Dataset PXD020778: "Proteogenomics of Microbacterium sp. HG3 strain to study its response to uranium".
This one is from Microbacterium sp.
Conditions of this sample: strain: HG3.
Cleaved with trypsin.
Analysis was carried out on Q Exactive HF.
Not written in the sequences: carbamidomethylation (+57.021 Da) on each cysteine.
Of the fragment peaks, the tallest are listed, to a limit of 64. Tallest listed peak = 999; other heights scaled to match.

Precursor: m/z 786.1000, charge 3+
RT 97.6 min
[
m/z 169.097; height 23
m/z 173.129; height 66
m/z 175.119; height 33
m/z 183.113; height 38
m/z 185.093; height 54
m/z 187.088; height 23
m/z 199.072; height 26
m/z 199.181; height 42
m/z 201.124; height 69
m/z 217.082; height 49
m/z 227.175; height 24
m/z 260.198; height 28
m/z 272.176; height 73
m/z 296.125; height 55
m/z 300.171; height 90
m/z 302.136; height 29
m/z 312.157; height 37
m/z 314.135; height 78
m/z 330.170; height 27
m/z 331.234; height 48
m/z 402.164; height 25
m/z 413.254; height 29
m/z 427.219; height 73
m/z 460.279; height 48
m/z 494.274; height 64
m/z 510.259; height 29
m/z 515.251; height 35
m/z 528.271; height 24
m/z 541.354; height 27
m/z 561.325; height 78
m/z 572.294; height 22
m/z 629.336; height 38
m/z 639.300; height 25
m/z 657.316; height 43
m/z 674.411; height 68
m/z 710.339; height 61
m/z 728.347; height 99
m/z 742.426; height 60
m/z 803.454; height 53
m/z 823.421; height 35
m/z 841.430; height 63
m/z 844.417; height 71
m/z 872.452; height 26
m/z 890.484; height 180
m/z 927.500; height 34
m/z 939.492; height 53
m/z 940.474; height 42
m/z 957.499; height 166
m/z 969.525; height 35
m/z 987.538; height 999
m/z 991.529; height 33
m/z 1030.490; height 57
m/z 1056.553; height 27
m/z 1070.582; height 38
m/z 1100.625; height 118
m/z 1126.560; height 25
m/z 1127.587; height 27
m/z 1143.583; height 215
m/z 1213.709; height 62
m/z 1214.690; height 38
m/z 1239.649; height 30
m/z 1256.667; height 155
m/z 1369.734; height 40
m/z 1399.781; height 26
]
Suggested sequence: ISEGQSNKLWIIPSELTEALK
Estimated probability: 99%
Mods: none
Elemental formula: C106H174N26O34
Mass error: +4.1 ppm
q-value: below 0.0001
Neutral mass: 2355.278 Da
Order taken from the database: I1-S2, G4-Q5, S6-K8, L20-K21
Matched peaks: {"173.129": "a2", "183.113": "b2-18", "185.093": "int. PS", "199.072": "int. SE-18", "199.181": "int. II-28", "201.124": "b2", "217.082": "int. SE", "227.175": "int. II", "260.198": "y2", "272.176": "int. LW-28", "296.125": "int. PSE-18", "300.171": "int. LW", "302.136": "int. TEA", "312.157": "b3-18", "314.135": "int. PSE", "330.170": "b3", "331.234": "y3", "402.164": "int. SEGQ", "413.254": "int. LWI", "427.219": "int. IPSE", "460.279": "y4", "494.274": "y9^2+", "515.251": "b5", "528.271": "int. PSELT", "541.354": "int. KLWI", "561.325": "y5", "572.294": "b10^2+", "674.411": "y6", "803.454": "y7", "844.417": "b8", "890.484": "y8", "939.492": "b9-18", "940.474": "b9-17", "957.499": "b9", "969.525": "y9-18", "987.538": "y9", "1100.625": "y10", "1126.560": "b10-17", "1143.583": "b10", "1213.709": "y11", "1239.649": "b11-17", "1256.667": "b11", "1399.781": "y12"}